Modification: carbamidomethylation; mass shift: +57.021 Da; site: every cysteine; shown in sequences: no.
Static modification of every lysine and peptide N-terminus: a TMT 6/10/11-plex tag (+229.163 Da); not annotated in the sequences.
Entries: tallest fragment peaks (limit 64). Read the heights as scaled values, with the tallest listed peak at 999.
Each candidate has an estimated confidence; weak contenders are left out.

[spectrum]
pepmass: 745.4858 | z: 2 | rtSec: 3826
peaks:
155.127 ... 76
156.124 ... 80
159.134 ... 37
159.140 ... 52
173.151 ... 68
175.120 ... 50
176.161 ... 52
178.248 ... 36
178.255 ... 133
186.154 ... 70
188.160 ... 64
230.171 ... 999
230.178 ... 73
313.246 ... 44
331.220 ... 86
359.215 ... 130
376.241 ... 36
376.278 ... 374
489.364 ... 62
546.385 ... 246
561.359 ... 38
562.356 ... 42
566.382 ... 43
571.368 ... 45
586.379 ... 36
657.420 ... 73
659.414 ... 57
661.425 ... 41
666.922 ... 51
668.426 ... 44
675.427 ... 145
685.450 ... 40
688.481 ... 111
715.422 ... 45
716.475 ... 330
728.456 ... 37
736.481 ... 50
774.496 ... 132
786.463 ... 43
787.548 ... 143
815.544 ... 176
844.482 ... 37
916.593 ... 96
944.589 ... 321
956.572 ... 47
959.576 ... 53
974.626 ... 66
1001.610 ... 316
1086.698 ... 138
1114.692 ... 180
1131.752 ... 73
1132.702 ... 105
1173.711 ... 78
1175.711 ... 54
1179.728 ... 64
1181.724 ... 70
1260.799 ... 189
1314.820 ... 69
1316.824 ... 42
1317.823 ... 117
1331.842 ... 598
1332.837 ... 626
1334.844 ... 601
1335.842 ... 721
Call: EKVEGIK (confident)
PTMs: only the fixed ones | Formula: C59[13C]12H123N12[15N]3O18 | Protein's organism: Desulfitobacterium hafniense | Order taken from the database: none
Fragment assignments: {"376.278": "y1", "489.364": "y2", "546.385": "y3", "675.427": "y4", "774.496": "y5", "1131.752": "y6", "566.382": "y6^2", "359.215": "b1", "716.475": "b2", "815.544": "b3", "944.589": "b4", "1001.610": "b5", "1114.692": "b6", "657.420": "y4-H2O", "331.220": "a1", "688.481": "a2", "787.548": "a3", "916.593": "a4", "1086.698": "a6", "736.481": "precursor-H2O^2", "586.379": "internal KVE", "230.171": "cleaved tag"}

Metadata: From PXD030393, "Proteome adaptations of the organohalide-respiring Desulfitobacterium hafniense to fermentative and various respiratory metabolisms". Taxonomy: Desulfitobacterium hafniense DCB-2. Sample details: strain: DCB-2; material: cells; extract: OFF-Gel peptide fraction; fraction: 07. Protein digestion was performed with trypsin. The fragmentation method was HCD, and the measurements were made on Orbitrap Fusion Lumos.